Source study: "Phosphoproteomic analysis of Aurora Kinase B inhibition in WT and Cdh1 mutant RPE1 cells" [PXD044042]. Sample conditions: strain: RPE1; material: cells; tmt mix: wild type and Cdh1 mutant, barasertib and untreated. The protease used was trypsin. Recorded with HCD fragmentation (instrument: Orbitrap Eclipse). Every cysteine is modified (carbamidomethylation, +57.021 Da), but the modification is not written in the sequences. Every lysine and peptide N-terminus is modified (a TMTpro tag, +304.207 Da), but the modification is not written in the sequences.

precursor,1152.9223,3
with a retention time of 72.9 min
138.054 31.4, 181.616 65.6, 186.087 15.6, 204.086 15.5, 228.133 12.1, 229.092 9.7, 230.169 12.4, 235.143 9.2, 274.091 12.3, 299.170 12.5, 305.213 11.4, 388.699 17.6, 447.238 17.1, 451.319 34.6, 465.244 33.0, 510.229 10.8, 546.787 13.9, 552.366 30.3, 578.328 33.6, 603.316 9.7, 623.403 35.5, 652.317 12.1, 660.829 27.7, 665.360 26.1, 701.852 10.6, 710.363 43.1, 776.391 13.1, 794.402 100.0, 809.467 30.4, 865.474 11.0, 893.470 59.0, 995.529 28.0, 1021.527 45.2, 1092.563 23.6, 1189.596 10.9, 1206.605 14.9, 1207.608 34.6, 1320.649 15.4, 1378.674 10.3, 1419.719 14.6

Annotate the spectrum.
451.319 y1 +K, 552.366 y2 +T, 623.403 y3 +A, 809.467 y5 +GE, 995.529 y7 +GE, 1207.608 y9 +PD, 1378.674 y11 +GN, 465.244 b1 +C, 578.328 b2 +I, 665.360 b3 +S, 794.402 b4 +E, 893.470 b5 +V, 1021.527 b6 +Q, 1092.563 b7 +A, 1206.605 b8 +N, 1320.649 b9 +N, 1419.719 b10 +V, 776.391 b4-18, 865.474 a5, 186.087 int(AN), 228.133 int(VQ), 229.092 int(NN), 299.170 int(VQA), 305.213 whole tag

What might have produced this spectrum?
CISEVQANNVVLGQYVGNPDGEGEATK (secure, 99%)

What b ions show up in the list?
b1, b2, b3, b4, b5, b6, b7, b8, b9 and b10.

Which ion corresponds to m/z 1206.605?
The m/z 1206.605 peak is b8, meaning the first 8 residues (CISEVQAN), charge 1+.

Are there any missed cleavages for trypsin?
Count: 0.

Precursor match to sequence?
That is an error of -1.1 ppm, since the calculated m/z is 1152.9235.